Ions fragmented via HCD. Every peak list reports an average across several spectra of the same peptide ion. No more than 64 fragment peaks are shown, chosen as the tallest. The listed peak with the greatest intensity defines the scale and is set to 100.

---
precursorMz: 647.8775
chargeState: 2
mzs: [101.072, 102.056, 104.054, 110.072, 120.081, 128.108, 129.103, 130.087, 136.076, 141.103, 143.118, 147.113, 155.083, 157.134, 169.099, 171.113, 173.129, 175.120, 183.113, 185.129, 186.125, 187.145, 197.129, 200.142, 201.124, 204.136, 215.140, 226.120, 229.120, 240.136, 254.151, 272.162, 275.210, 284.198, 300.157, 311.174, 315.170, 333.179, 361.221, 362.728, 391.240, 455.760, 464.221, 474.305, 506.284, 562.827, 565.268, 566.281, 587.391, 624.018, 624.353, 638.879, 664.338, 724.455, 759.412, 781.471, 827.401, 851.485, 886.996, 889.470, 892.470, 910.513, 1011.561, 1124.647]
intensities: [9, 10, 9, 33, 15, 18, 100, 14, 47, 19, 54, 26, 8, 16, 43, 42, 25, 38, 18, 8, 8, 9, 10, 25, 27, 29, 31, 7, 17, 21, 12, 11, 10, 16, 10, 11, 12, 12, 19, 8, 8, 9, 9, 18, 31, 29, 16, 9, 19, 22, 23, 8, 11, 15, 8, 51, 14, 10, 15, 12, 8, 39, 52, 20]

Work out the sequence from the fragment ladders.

With m/z 647.8775 and charge 2+, the precursor has a neutral mass of 1293.740 Da.

Reading the y ions from the C-terminus, with water plus a proton (19.018) as the start:
y1 175.120: +156.102 = R
y3 361.221: +186.101 = a gap that may be S + V (this step gives no order)
y4 474.305: +113.084 = L/I
y5 587.391: +113.086 = L/I
y6 724.455: +137.064 = H
y7 781.471: +57.016 = G
y8 910.513: +129.042 = E
y9 1011.561: +101.048 = T
y10 1124.647: +113.086 = L/I
Remainder from the last y ion to MH+: 170.10 = a gap that may be A + V, or G + L/I (this step gives no order)

The b series goes from the N-terminus, and its starting value is a proton (1.007):
b2 171.113: +170.106 = a gap that may be A + V, or G + L/I (this step gives no order)
b3 284.198: +113.085 = L/I

These singly charged ions give only part of the sequence: (170.106 Da)LTEGHLL(186.101 Da)R. Leu and Ile weigh the same, so both are written L.

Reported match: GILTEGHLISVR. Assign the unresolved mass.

The gap of 170.106 is GI, calculated 170.106.
The gap of 186.101 is SV, calculated 186.100.
Peptide mass: 1293.740 Da (calculated).

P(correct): 0.99
Fragment matches:
Imm-E	102.056
Imm-H	110.072
a2	143.118
b2	171.113
y1	175.120
b3	284.198
y3	361.221
y6²⁺	362.728
y7²⁺	391.240
y8²⁺	455.760
y4	474.305
y9²⁺	506.284
y10²⁺	562.827
y5	587.391
parent-H2O²⁺	638.879
y6	724.455
y7	781.471
y8	910.513
y9	1011.561
y10	1124.647